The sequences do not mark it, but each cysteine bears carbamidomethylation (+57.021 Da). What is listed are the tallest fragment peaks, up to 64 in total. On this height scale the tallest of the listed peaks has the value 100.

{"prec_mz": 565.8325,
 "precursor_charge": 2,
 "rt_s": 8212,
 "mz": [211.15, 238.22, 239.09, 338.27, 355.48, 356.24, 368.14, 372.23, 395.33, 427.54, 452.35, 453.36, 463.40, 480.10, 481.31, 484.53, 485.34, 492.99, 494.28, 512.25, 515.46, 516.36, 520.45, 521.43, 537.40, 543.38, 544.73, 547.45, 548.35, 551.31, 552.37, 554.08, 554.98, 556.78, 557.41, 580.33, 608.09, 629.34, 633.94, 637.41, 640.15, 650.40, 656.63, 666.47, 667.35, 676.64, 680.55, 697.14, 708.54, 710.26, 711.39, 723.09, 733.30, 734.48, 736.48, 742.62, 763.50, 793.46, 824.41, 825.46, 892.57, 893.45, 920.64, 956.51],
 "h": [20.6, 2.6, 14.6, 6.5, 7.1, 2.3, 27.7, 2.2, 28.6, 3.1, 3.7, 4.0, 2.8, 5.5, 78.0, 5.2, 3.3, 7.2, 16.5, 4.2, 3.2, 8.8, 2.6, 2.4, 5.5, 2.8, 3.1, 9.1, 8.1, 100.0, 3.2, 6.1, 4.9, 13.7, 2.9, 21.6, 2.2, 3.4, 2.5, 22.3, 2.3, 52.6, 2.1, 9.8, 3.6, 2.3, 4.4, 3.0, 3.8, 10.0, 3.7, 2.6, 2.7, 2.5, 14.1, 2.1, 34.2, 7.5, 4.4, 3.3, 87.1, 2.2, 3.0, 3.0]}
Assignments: 211.15: a2, 239.09: b2, 338.27: y2, 368.14: b3, 395.33: y3, 453.36: a4, 463.40: b4-H2O, 481.31: b4, 494.28: y4, 551.31: y5, 556.78: prec-H2O++, 580.33: b5, 637.41: b6, 650.40: y6, 736.48: b7, 763.50: y7, 793.46: b8, 892.57: y8, 893.45: y8 isotope, 956.51: b9
Call: [+26.0157]-VLELVGVGYR (good)
Calculated monoisotopic mass: 1129.6495 Da
Share of listed intensity explained: 75%
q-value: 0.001
Organism: Staphylococcus aureus
Observed mass: 1129.650 Da

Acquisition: Species sampled: Staphylococcus aureus subsp. aureus str. Newman. Digestion enzyme: trypsin. The data were collected using CID fragmentation. Expect fragment mass errors of up to 0.5 m/z.